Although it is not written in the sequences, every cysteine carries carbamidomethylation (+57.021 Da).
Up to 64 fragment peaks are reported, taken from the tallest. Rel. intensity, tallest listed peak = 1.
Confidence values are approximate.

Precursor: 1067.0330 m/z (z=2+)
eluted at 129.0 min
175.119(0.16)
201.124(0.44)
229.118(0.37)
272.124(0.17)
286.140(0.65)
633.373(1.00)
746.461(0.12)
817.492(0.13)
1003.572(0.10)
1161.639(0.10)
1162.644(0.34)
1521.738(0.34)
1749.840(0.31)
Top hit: DLGVDIDDEGTWALPFTIR
Match confidence: 90%
Modifications: none
Elemental formula: C96H145N23O32
Precursor error: +4.1 ppm
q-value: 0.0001
Neutral mass: 2132.051 Da
Order taken from the database: D1-L2, V4-E9, G10-T11, P15-I18
Annotated peaks: 633.373 [y5], 286.140 [b3], 201.124 [a2], 229.118 [b2], 272.124 [internal-GVD], 175.119 [y1], 817.492 [y7], 746.461 [y6], 1003.572 [y8], 1161.639 [y10]

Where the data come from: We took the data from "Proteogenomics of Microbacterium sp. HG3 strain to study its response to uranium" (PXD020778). Source organism: Microbacterium sp. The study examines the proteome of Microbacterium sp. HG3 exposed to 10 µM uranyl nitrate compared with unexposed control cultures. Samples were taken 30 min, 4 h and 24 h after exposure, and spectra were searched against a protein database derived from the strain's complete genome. The sample was digested using trypsin. The instrument used was Q Exactive HF.